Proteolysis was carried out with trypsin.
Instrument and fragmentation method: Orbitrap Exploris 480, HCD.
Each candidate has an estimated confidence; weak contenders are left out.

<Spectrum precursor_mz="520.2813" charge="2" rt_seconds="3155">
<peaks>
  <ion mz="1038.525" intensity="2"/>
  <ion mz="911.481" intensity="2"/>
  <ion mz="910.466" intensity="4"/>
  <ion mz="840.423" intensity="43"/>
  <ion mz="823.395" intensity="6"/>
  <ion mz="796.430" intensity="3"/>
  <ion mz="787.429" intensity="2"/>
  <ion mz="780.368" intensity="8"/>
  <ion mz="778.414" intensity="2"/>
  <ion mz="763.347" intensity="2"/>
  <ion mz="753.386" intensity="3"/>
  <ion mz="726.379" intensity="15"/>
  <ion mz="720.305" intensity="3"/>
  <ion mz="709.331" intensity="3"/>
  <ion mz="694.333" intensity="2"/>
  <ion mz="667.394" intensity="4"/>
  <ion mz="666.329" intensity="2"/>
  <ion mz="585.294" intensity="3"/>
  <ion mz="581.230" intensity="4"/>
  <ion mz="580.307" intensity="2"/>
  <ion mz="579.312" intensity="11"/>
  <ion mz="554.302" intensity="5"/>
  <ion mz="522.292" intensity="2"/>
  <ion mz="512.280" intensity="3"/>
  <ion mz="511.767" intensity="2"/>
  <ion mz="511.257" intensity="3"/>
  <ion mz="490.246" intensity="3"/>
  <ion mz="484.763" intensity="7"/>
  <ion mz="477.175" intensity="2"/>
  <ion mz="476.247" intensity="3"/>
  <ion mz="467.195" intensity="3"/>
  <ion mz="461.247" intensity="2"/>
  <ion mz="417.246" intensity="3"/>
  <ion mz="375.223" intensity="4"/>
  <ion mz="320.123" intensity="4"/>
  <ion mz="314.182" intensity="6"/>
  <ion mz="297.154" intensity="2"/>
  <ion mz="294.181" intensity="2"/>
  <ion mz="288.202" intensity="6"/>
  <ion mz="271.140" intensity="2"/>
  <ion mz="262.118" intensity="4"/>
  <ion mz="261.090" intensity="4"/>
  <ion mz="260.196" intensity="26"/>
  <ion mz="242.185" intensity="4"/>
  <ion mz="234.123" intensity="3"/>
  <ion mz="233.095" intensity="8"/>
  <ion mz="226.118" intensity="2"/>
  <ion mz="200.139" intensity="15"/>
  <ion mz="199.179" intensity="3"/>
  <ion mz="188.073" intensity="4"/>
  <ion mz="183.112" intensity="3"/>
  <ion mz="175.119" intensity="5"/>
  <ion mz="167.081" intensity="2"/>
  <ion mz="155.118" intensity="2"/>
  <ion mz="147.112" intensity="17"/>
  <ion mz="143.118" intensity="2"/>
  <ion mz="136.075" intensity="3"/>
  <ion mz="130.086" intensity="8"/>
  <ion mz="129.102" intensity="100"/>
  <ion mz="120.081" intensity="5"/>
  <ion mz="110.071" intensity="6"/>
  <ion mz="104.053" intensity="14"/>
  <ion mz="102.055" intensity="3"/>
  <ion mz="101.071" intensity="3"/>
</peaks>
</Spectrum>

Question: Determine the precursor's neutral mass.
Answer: The value is 1038.548 Da, the product of (m/z − 1.00728) and 2.

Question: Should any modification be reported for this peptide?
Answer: No, none to report.

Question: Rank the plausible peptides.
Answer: AKNFGFDLK
Confidence: 0.99

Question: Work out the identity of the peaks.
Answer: 120.081 [imm(F)] | 129.102 [y1-H2O] | 130.086 [y1-NH3] | 147.112 [y1] | 183.112 [b2-NH3] | 200.139 [b2] | 234.123 [int NF-CO] | 242.185 [y2-H2O] | 260.196 [y2] | 262.118 [int NF] | 297.154 [b3-NH3] | 314.182 [b3] | 320.123 [int GFD] | 375.223 [y3] | 461.247 [b4] | 467.195 [int FGFD] | 476.247 [y8-NH3 2+] | 484.763 [y8 2+] | 511.767 [p-NH3 2+] | 522.292 [y4] | 579.312 [y5] | 726.379 [y6] | 780.368 [b7] | 823.395 [y7-NH3] | 840.423 [y7]
Likely also present: MEEMQNELHELR/3 at m/z 520.24, with 175.119 [y1] | 261.090 [b2] | 288.202 [y2] | 417.246 [y3] | 554.302 [y4] | 796.430 [y6] | 910.466 [y7] | 1038.525 [y8]